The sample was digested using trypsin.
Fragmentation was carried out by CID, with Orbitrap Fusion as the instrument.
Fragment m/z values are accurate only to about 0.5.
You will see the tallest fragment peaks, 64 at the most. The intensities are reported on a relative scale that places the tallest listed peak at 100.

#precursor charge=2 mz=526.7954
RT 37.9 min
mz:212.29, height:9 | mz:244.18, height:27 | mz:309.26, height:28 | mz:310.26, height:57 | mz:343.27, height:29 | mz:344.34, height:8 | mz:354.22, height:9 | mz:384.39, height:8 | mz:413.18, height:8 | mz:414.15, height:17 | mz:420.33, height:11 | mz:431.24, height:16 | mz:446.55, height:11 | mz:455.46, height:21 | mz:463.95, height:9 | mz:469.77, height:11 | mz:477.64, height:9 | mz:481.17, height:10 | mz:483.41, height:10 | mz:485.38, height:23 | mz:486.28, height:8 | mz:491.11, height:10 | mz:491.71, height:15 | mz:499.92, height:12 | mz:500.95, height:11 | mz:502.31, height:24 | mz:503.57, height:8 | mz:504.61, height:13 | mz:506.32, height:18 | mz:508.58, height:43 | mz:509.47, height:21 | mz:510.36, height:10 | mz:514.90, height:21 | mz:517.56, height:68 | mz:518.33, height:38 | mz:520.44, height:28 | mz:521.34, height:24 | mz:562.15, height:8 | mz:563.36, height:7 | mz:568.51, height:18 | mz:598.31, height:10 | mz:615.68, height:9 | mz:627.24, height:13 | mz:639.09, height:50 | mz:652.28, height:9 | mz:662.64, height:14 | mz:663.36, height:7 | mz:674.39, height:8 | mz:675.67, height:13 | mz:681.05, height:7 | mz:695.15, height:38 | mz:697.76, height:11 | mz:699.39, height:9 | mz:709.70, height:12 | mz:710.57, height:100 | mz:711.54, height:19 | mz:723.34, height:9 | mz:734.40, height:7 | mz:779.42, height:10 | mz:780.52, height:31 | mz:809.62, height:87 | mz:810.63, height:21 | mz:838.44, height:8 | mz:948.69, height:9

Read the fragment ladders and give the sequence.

The precursor's neutral mass is 1051.576 Da, given m/z 526.7954 and charge 2+.

y series, C-terminal end first, starting from the mass of water plus a proton (19.018):
y ion 212.29: +193.27 = a stretch of undetermined residues
y ion 354.22: +141.93 = a mass that would fit A + A
y ion 455.46: +101.24 = T
y ion 568.51: +113.05 = L/I
y ion 710.57: +142.06 = a mass that would fit A + A
y ion 809.62: +99.05 = V
From: last y ion; to: whole peptide (MH+); difference: 242.96 = a gap (could be D + K/Q, or E + N, or G + W, or R + S, in either order)

Reading from the N-terminal end, the b series starts at a proton (1.007):
b2 244.18: +243.17 = a gap (could be D + K/Q, or E + N, or G + W, or R + S, in either order)
b3 343.27: +99.09 = V
b5 485.38: +142.11 = a mass that would fit A + A
b7 699.39: +214.01 = a gap (could be D + V, or L/I + T, in either order)

Together the steps give [gap 243.17]V[gap 142.11]LT[gap 141.93][gap 193.27], with each open stretch written as its mass. L stands for leucine or isoleucine, which have the same mass.

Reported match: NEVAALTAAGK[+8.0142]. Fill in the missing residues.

NE accounts for the 243.17 gap (calc. 243.086).
AA accounts for the 142.11 gap (calc. 142.074).
AA accounts for the 141.93 gap (calc. 142.074).
GK[+8.0142] accounts for the 193.27 gap (calc. 193.131).
The peptide's calculated mass is 1051.575 Da.

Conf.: 0.99
Peaks accounted for:
m/z 212.29: y(2)+
m/z 244.18: b(2)+
m/z 343.27: b(3)+
m/z 354.22: y(4)+
m/z 455.46: y(5)+
m/z 485.38: b(5)+
m/z 486.28: b(5)+ isotope
m/z 517.56: p-H2O++
m/z 568.51: y(6)+
m/z 699.39: b(7)+
m/z 710.57: y(8)+
m/z 711.54: y(8)+ isotope
m/z 809.62: y(9)+
m/z 810.63: y(9)+ isotope